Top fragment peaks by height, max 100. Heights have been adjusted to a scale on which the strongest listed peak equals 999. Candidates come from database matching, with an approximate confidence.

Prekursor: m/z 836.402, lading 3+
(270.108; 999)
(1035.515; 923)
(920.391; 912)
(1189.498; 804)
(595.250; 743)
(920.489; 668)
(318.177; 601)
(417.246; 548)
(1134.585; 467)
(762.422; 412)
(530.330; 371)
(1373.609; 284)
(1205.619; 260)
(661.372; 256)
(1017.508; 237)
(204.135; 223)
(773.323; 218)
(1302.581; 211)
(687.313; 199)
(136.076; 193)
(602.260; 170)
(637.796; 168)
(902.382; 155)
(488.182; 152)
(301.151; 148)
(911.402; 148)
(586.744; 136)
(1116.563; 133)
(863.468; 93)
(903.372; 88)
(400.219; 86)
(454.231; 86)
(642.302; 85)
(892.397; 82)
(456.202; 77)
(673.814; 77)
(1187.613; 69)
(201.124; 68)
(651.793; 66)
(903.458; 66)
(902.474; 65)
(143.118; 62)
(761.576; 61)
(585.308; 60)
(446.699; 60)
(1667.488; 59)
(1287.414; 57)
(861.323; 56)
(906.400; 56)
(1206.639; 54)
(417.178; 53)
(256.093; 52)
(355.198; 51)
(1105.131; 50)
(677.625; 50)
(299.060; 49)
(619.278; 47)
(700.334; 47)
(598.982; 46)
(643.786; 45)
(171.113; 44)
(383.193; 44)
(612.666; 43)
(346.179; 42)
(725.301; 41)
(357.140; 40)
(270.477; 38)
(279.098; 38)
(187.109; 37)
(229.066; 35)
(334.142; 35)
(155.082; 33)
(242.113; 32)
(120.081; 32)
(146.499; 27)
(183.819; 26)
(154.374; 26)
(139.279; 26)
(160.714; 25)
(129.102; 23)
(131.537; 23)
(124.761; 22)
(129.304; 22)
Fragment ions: imm F at 120.081, y1-H2O at 129.102, imm Y at 136.076, internal AV-CO at 143.118, internal PG at 155.082, internal AV at 171.113, y2-NH3 at 187.109, y2 at 204.135, internal PGD at 270.108, b2 at 279.098, y3-NH3 at 301.151, y3 at 318.177, internal TTM at 334.142, internal TMI at 346.179, internal PGDI at 383.193, y4-NH3 at 400.219, internal FPGD at 417.178, y4 at 417.246, internal PGDIA at 454.231, internal HGNF at 456.202, y5 at 530.330, b11(2+) at 595.250, b5 at 602.260, b12(2+) at 651.793, y6 at 661.372, b13(2+) at 687.313, y7 at 762.422, b7 at 773.323, y8 at 863.468, a8 at 892.397, b8-H2O at 902.382, y9-H2O at 902.474, b8-NH3 at 903.372, y9-NH3 at 903.458, b8 at 920.391, y9 at 920.489, y10-H2O at 1017.508, y10 at 1035.515, y11 at 1134.585, y12-H2O at 1187.613, b11 at 1189.498, y12 at 1205.619, b12 at 1302.581, b13 at 1373.609
Match: YDSVHGNFPGDIAVDGTTMIVNGK (0.99)
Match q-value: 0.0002; Protein: Glyceraldehyde-3-phosphate dehydrogenase (THSYN_04820, A0A2K8U5N0); Protein's organism: Candidatus Thiodictyon; Residues the ladder does not order: Y1-D2, S3-H5, G6-N7, P9-D11, G23-K24

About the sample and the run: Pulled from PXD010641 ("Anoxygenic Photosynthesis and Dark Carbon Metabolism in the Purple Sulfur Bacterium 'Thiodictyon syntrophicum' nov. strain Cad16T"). Sample from Candidatus Thiodictyon syntrophicum str. Cad16. Sample details: strain: Cad16T; genome: GCA_002813775.1; material: cells from in situ dialysis bag culture; medium: autotrophic Pfennig's medium II; setting: Lake Cadagno chemocline, in situ. Cleaved with trypsin. Fragmentation: HCD; instrument: Q Exactive.